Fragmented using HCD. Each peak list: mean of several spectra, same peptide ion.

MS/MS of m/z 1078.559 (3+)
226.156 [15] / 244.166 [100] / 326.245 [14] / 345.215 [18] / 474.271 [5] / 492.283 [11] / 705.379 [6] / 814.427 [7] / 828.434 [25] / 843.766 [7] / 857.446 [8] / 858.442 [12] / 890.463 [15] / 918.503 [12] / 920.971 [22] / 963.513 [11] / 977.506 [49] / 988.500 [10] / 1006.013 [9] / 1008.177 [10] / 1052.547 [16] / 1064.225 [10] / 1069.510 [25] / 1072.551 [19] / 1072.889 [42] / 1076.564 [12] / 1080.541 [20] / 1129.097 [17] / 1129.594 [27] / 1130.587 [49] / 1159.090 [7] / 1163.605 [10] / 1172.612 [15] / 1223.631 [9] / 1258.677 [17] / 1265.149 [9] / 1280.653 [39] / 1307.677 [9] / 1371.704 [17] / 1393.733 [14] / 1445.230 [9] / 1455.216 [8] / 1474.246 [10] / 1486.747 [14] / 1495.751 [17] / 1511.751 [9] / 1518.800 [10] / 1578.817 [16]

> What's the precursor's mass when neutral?
That works out to 3232.655 Da: (m/z − 1.00728) × 3.

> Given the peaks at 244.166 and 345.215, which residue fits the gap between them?
The separation is 101.049, consistent with threonine (T) at residue mass 101.048.

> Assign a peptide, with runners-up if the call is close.
VLLYTDGRPDKPYHGQIGFVSPTAEFTPK (firm, 99%)

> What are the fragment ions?
- y2, 244.166
- y3, 345.215
- y4, 492.283
- y8, 890.463
- y10, 1076.564
- y11, 1223.631
- y12, 1280.653
- y13, 1393.733
- y15, 1578.817
- y16(2+), 858.442
- y18(2+), 988.500
- y19(2+), 1052.547
- y23(2+), 1265.149
- b3, 326.245
- b6, 705.379
- b8, 918.503
- b10, 1130.587
- b11, 1258.677
- b13, 1518.800
- b14(2+), 828.434
- b16(2+), 920.971
- b18(2+), 1006.013
- b20(2+), 1129.097
- b21(2+), 1172.612
- b25(2+), 1371.704
- b26(2+), 1445.230
- b27(2+), 1495.751
- y2-H2O, 226.156
- y4-H2O, 474.271
- b21-H2O(2+), 1163.605
- b27-H2O(2+), 1486.747
- precursor-H2O(3+), 1072.551
- precursor-NH3(3+), 1072.889
- b20(2+)+i, 1129.594

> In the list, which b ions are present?
b3, b6, b8, b10, b11, b13, b14, b16, b18, b20, b21, b25, b26 and b27.

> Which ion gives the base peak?
The ion y2 accounts for m/z 244.166: the last 2 residues (PK), charge 1+.